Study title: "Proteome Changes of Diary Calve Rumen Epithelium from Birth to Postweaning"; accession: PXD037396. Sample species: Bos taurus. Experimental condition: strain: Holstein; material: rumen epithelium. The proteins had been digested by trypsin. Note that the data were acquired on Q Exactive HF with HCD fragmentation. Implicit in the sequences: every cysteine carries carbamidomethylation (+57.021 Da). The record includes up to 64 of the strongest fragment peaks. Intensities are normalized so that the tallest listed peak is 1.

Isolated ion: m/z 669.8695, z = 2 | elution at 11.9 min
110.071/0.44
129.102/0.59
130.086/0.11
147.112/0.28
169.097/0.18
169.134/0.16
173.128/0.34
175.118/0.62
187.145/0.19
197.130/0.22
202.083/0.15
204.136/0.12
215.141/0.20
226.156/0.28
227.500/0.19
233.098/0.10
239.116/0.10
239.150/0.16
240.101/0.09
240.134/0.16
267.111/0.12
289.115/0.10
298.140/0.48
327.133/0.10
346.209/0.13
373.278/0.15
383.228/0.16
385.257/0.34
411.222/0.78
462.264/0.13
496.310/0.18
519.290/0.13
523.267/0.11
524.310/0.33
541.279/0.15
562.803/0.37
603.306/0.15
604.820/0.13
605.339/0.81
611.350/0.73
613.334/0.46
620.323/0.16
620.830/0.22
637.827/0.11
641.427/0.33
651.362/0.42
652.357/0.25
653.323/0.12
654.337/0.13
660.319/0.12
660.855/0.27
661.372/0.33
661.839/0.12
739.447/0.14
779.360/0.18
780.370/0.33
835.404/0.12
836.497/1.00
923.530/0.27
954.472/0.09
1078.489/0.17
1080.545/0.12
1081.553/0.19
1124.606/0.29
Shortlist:
1) LTSNSPKPEPLR [near certain]
Elemental formula: C58H99N17O19 | Theoretical neutral mass: 1337.7303 Da | Precursor mass error: -4.4 ppm | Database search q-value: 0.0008 | Protein match: LLGL scribble cell polarity complex component 2 (LLGL2, A0AAA9SWS7) | Location: 346-357
Matched peaks: 175.118 [y1], 187.145 [a2], 197.130 [b2-18], 215.141 [b2], 289.115 [int SNS], 385.257 [y3], 462.264 [y8(2+)], 519.290 [y9(2+)], 562.803 [y10(2+)], 604.820 [y11-17(2+)], 611.350 [y5], 613.334 [y11(2+)], 660.855 [precursor-18(2+)], 739.447 [y6], 836.497 [y7], 923.530 [y8], 954.472 [b9], 1124.606 [y10]